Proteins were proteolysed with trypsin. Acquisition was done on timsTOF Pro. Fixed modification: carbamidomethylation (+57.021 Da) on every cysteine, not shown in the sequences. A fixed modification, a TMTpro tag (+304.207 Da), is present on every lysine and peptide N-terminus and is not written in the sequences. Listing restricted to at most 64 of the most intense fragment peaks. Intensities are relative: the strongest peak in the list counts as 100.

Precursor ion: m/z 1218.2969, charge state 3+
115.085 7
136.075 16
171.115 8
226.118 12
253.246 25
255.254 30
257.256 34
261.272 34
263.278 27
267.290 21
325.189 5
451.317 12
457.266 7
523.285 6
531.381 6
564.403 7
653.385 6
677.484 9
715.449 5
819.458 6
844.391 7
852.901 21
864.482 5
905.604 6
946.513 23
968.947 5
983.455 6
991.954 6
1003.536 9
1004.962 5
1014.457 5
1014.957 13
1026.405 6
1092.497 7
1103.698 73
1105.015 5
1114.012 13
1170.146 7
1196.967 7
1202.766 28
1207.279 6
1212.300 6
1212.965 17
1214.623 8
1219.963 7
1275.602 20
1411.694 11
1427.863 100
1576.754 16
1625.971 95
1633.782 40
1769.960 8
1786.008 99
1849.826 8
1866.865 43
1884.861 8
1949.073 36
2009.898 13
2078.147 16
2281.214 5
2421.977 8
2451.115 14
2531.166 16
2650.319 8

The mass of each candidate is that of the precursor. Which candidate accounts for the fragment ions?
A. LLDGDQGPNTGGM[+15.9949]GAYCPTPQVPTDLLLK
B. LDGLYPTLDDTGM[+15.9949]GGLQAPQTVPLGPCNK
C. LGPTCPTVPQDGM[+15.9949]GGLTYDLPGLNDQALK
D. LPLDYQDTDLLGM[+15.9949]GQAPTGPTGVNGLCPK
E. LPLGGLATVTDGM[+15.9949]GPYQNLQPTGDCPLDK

A
b and y ions matched: 19 for A, 1 for B, 2 for C, 1 for D and 1 for E.

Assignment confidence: very high, 99%
Matched peaks: 136.075: imm Y, 226.118: int PQ, 325.189: int PQV, 451.317: y(1), 523.285: int PTPQV, 531.381: b(2), 564.403: y(2), 653.385: int PTDLLL, 677.484: y(3), 905.604: y(5), 946.513: b(6), 1003.536: b(7), 1103.698: y(7), 1196.967: prec-CH4SO+++, 1202.766: y(8), 1212.300: prec-H2O+++, 1214.623: b(9), 1411.694: b(12)-H2O, 1427.863: y(10), 1576.754: b(13), 1625.971: y(12), 1633.782: b(14), 1786.008: y(13), 1949.073: y(14), 2009.898: b(17)-H2O, 2281.214: y(18), 2451.115: b(21), 2650.319: y(22)